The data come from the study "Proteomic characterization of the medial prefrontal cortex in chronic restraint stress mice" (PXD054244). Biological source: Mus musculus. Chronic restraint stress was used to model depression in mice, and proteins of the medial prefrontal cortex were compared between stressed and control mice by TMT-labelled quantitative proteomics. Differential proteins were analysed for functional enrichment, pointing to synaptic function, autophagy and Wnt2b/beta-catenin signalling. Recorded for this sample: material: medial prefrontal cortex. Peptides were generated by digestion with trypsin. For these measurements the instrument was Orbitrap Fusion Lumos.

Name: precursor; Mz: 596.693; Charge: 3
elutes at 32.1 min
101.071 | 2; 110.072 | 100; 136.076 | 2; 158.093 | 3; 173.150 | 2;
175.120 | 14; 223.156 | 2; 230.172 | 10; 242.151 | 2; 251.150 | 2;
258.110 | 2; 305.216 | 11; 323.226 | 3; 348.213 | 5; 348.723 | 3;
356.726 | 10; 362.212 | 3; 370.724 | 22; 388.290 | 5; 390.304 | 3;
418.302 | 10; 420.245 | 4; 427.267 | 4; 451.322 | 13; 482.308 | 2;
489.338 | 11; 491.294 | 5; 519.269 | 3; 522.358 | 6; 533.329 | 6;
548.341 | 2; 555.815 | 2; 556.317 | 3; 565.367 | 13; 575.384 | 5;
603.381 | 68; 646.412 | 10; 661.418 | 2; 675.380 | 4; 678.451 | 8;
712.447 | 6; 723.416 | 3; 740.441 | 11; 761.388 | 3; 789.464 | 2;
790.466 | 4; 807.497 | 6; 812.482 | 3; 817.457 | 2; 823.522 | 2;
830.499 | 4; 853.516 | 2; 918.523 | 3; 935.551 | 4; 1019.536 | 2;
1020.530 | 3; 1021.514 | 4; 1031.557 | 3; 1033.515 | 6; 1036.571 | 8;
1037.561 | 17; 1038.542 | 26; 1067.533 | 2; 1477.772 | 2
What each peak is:
y1 451.322
y2 565.367
y3 678.451
y4 807.497
y5 935.551
b1 418.302
b2 489.338
b3 603.381
b4 740.441
b4++ 370.724
b5++ 427.267
b6++ 491.294
b7++ 555.815
y2-NH3 548.341
y3-NH3 661.418
y4-NH3 790.466
y5-NH3 918.523
b4-NH3 723.416
b4-NH3++ 362.212
a1 390.304
a3 575.384
a4 712.447
int(HL-CO) 223.156
int(LQ) 242.151
int(HL) 251.150
int(QE) 258.110
imm(Q) 101.071
imm(H) 110.072
cleaved tag 305.216
b7++ M+1 556.317
Rank 1: [TMTpro]-IANHLQELNK[TMTpro]
Confidence in the match: 0.99
PTMs: a TMTpro tag on the N-terminus and a TMTpro tag on K10
Elemental formula: C67[13C]14H136N18[15N]4O22
Calculated monoisotopic mass: 1787.0551 Da
Bonds covered: 9 of 9
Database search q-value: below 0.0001
Source protein: BAG family molecular chaperone regulator 1 (Bag1, Q60739)
Taxon: Mus musculus
Order taken from the database: none